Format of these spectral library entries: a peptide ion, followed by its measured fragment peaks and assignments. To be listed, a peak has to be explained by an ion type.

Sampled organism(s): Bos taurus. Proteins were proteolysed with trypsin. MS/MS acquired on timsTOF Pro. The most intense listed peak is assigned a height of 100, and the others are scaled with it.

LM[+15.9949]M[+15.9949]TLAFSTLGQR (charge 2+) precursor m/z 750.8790
360.200 : 30 (y3)
473.281 : 18 (y4)
509.211 : 31 (b4)
574.335 : 46 (y5)
604.283 : 14 (b5-H2O)
620.819 : 18 (y11(2+))
622.290 : 43 (b5)
643.355 : 59 (y6-H2O)
644.340 : 15 (y6-NH3)
661.360 : 33 (y6)
693.332 : 68 (b6)
718.884 : 100 (precursor-CH4SO(2+))
742.364 : 29 (precursor-NH3(2+))
808.434 : 81 (y7)
879.467 : 52 (y8)
992.548 : 32 (y9)
Certainty: firm, 99%

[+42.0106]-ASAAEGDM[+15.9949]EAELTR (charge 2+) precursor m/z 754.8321
244.130 : 8 (a3)
254.114 : 28 (b3-H2O)
272.129 : 52 (b3)
276.167 : 11 (y2)
343.165 : 93 (b4)
359.158 : 6 (internal-SAAE)
389.252 : 41 (y3)
472.205 : 32 (b5)
518.294 : 24 (y4)
583.749 : 16 (y10(2+))
589.332 : 20 (y5)
610.262 : 14 (y11-H2O(2+))
619.277 : 68 (y11(2+))
654.785 : 26 (y12(2+))
698.315 : 60 (y13(2+))
718.375 : 23 (y6)
722.829 : 19 (precursor-CH4SO(2+))
745.828 : 17 (precursor-H2O(2+))
865.409 : 28 (y7)
980.436 : 21 (y8)
991.368 : 5 (b10)
1019.445 : 5 (y9-H2O)
1037.459 : 100 (y9)
1148.490 : 6 (y10-H2O)
1166.495 : 38 (y10)
1237.548 : 13 (y11)
Certainty: firm, 99%